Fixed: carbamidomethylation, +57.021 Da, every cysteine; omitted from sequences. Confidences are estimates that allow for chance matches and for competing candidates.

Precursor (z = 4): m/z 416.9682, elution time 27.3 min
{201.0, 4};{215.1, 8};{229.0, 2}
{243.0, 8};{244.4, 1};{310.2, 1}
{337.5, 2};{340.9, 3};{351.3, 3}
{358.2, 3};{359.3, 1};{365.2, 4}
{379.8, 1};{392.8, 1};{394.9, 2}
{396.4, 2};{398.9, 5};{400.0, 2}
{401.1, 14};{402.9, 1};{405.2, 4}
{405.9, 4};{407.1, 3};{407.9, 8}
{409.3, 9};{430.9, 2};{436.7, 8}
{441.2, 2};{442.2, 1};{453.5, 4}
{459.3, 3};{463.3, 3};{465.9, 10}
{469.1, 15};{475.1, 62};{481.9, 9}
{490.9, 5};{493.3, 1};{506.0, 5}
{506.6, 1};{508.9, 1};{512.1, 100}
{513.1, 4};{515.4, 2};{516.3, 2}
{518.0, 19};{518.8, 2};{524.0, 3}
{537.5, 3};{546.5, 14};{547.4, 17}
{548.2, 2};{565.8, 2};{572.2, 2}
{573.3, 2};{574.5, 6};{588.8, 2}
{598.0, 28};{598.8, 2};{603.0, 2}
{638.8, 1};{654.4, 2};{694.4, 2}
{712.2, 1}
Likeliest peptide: IEDLTYLHRM[Oxidation]VMK
Reliability: 0.70
Other candidates: IEDLTYLHRMVM[Oxidation]K (confidence 0.25)
Too few site-determining ions to place the modification firmly.
Protein's organism: Bacillus subtilis
Observed mass: 1663.844 Da
Peaks accounted for, assuming the first: 409.3 is y6^2, 465.9 is y7^2, 547.4 is y8^2, 598.0 is y9^2, 475.1 is y11^3, 518.0 is y12^3, 243.0 is b2, 358.2 is b3, 469.1 is y11-H2O^3, 512.1 is y12-H2O^3, 215.1 is a2

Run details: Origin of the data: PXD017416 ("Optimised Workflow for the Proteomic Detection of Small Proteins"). The material is from Bacillus subtilis subsp. subtilis str. 168. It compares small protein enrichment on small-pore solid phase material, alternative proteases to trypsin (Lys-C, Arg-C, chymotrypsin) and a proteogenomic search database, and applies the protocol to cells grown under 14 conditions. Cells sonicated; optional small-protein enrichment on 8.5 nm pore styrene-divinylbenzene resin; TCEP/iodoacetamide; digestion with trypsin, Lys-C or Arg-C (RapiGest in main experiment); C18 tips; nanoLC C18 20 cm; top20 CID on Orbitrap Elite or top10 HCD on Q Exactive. Recorded for this sample: strain: 168 trp+; material: cells (intracellular proteins); extract: Lys-C digest; method: LTQ Orbitrap Elite, CID. Peptides were produced with trypsin as the protease. Fragmentation by CID. The fragment scans are low resolution (about ±0.5 m/z).